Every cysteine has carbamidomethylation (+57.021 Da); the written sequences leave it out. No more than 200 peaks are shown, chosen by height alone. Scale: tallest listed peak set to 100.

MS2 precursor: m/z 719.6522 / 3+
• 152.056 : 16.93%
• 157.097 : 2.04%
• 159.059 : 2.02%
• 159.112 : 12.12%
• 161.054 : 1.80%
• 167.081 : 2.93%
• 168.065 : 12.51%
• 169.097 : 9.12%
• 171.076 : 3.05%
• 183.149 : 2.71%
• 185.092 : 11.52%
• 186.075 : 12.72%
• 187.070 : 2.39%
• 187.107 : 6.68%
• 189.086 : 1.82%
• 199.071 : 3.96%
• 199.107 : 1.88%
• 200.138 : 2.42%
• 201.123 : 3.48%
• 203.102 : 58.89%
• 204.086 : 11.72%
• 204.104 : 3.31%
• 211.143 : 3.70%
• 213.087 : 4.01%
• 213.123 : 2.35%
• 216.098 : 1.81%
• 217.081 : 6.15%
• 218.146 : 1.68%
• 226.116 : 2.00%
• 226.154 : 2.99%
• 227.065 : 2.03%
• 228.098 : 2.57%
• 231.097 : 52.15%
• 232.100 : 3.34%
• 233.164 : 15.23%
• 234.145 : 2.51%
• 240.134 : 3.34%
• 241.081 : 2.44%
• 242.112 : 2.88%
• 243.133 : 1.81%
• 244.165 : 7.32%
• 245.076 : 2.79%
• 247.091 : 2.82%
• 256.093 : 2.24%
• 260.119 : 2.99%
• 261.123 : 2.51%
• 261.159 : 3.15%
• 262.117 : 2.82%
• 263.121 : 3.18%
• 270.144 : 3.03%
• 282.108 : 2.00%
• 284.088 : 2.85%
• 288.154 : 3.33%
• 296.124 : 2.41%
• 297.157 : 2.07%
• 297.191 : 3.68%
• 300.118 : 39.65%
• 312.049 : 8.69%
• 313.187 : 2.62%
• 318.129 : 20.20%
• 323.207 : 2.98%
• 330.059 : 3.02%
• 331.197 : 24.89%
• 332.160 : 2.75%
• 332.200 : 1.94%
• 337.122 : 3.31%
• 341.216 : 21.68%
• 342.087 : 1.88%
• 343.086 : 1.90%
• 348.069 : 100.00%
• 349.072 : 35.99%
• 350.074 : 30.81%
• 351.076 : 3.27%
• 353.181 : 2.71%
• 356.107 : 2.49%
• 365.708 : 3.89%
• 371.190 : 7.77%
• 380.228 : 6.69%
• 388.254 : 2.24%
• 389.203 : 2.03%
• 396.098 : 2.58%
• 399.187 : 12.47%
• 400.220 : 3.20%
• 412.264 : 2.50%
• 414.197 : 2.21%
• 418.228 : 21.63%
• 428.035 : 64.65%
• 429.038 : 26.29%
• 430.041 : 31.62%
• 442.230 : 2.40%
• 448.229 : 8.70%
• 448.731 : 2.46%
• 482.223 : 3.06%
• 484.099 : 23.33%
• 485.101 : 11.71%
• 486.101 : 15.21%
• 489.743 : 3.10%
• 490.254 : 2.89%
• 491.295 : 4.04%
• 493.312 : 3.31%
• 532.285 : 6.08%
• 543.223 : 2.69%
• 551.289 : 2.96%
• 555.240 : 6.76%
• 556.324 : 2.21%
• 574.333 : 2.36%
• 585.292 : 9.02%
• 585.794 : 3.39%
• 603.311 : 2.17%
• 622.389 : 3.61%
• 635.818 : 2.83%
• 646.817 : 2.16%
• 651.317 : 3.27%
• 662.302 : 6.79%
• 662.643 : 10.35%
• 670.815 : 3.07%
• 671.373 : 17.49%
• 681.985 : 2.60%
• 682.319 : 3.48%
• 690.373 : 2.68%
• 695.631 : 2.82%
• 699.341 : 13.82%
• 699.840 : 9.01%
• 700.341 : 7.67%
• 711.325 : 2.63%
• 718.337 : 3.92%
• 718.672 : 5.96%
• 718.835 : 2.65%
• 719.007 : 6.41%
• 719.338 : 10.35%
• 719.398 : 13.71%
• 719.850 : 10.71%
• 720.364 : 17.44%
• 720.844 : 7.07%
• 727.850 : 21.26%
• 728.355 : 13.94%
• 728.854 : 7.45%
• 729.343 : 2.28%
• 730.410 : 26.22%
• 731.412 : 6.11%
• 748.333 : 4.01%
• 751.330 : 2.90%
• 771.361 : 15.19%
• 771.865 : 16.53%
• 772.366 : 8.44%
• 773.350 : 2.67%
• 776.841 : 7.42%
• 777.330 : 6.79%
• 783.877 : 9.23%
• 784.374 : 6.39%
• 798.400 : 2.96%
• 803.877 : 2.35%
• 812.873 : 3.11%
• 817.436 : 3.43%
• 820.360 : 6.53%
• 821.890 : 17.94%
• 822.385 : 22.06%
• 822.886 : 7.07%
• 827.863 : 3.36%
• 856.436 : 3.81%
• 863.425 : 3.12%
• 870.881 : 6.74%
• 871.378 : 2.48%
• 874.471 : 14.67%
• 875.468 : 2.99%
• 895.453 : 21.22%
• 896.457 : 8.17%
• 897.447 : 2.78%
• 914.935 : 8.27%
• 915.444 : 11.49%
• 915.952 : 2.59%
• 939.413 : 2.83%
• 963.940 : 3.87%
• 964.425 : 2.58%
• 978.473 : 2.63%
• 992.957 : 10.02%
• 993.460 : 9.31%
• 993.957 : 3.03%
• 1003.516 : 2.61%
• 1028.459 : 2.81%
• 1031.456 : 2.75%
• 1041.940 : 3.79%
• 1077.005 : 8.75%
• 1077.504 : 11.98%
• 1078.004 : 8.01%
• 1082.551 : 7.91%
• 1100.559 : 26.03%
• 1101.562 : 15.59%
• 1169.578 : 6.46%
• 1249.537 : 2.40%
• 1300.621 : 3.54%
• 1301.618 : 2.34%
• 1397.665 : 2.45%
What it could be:
- TESVTSGPMS(ph)PEGSPSKSPSK - 0.99
Mods: phosphorylation on S10; Calculated mass: 2155.9344 Da; Precursor error: +0.2 ppm; Matched intensity: 44%; Cleavages seen: 15 of 20; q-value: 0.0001; Taxon: Macaca mulatta; Measured neutral mass: 2155.935 Da
Peaks accounted for:
- 234.145: y2
- 331.197: y3
- 418.228: y4
- 730.410: y7
- 365.708: y7²⁺
- 817.436: y8
- 874.471: y9
- 1003.516: y10
- 1100.559: y11
- 748.333: y14²⁺
- 776.841: y15²⁺
- 820.360: y16²⁺
- 870.881: y17²⁺
- 963.940: y19²⁺
- 1028.459: y20²⁺
- 231.097: b2
- 318.129: b3
- 662.302: b7
- 313.187: y3-H2O
- 157.097: y3-H2O²⁺
- 400.220: y4-H2O
- 856.436: y9-H2O
- 1082.551: y11-H2O
- 1169.578: y12-H3PO4
- 1249.537: y12-H2O
- 585.292: y12-H3PO4²⁺
- 1300.621: y13-H3PO4
- 1397.665: y14-H3PO4
- 699.341: y14-H3PO4²⁺
- 727.850: y15-H3PO4²⁺
- 771.361: y16-H3PO4²⁺
- 821.890: y17-H3PO4²⁺
- 914.935: y19-H3PO4²⁺
- 213.087: b2-H2O
- 300.118: b3-H2O
- 399.187: b4-H2O
- 203.102: a2
- 159.112: int SV-CO
- 167.081: int SP-H2O
- 169.097: int SV-H2O
- 171.076: int TS-H2O
- 185.092: int SP
- 187.070: int EG
- 187.107: int SV
- 189.086: int TS
- 199.071: int ES-H2O
- 201.123: int VT
- 217.081: int ES
- 242.112: int SGP
- 270.144: int SVT-H2O
- 288.154: int SVT
- 396.098: int PMS(ph)
- 555.240: int PEGSPS
- 204.104: a2 M+1
- 232.100: b2 M+1
- 332.200: y3 M+1
- 585.794: y12-H3PO4²⁺ M+1
- 699.840: y14-H3PO4²⁺ M+1
- 700.341: y14-H3PO4²⁺ M+2
- 728.355: y15-H3PO4²⁺ M+1
- 728.854: y15-H3PO4²⁺ M+2
- 731.412: y7 M+1
- 771.865: y16-H3PO4²⁺ M+1
- 772.366: y16-H3PO4²⁺ M+2
- 822.385: y17-H3PO4²⁺ M+1
- 822.886: y17-H3PO4²⁺ M+2
- 871.378: y17²⁺ M+1
- 875.468: y9 M+1
- 915.444: y19-H3PO4²⁺ M+1
- 915.952: y19-H3PO4²⁺ M+2
- 1101.562: y11 M+1
- 1301.618: y13-H3PO4 M+1

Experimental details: Species in the dataset: Macaca mulatta and Rattus norvegicus. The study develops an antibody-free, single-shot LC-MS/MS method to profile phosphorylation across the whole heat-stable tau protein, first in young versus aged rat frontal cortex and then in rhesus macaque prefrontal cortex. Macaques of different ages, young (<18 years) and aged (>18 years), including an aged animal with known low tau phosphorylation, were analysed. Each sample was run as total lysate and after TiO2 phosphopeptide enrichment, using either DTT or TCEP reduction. Experimental condition: material: dorsolateral prefrontal cortex; time: 7 years of age; age group: young; extract: heat-stable fraction, TiO2 phosphopeptide enrichment. Proteins were subjected to digestion with trypsin. Instrument = Q Exactive.